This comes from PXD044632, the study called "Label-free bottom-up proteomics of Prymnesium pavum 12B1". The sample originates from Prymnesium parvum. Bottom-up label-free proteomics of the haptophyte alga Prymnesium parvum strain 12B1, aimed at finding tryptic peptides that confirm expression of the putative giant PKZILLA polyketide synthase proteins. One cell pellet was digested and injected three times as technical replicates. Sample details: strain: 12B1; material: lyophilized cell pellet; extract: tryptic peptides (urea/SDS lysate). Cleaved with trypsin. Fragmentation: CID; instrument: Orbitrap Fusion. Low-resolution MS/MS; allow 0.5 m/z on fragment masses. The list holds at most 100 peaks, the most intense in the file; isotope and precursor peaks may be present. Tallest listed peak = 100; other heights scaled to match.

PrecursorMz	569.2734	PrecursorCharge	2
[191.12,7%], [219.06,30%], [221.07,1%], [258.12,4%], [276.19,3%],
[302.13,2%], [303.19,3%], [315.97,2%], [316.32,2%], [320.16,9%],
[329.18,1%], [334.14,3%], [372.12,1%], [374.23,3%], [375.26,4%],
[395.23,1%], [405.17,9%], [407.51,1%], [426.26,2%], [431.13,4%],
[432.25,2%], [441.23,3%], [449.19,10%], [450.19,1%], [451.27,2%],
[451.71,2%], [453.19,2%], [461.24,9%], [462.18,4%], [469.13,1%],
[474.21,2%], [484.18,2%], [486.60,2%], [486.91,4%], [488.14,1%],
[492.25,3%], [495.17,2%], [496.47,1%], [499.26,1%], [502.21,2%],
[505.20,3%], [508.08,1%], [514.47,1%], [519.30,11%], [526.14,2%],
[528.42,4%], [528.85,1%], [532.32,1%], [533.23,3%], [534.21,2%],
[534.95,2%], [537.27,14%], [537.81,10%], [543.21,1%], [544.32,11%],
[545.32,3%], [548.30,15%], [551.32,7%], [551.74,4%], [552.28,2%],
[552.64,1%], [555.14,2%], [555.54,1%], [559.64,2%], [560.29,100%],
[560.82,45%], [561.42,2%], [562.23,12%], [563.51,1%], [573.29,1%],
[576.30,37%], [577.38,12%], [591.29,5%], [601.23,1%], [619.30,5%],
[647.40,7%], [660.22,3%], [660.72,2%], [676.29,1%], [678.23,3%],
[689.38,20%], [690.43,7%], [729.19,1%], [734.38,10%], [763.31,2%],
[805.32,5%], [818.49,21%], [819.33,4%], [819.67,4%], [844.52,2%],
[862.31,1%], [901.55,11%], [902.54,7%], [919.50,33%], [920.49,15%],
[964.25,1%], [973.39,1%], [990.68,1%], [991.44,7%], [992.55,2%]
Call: M(ox)ATELGGSVEK 99%
Elemental formula: C46H80N12O19S | Error: -5.4 ppm | Precursor neutral mass: 1136.532 Da | Residues whose order the peaks leave open: M1-A2, G7-S8
Interpreted peaks: 276.19 y2, 375.26 y3, 519.30 y5, 576.30 y6, 689.38 y7, 818.49 y8, 919.50 y9, 219.06 b2, 320.16 b3, 449.19 b4, 562.23 b5, 619.30 b6, 991.44 b10, 258.12 y2-H2O, 502.21 y5-NH3, 901.55 y9-H2O, 431.13 b4-H2O, 544.32 b5-H2O, 191.12 a2, 591.29 a6, 560.29 prec-H2O(2+), 450.19 b4 M+1, 545.32 b5-H2O M+1, 577.38 y6 M+1, 690.43 y7 M+1, 819.33 y8 M+1, 920.49 y9 M+1, 992.55 b10 M+1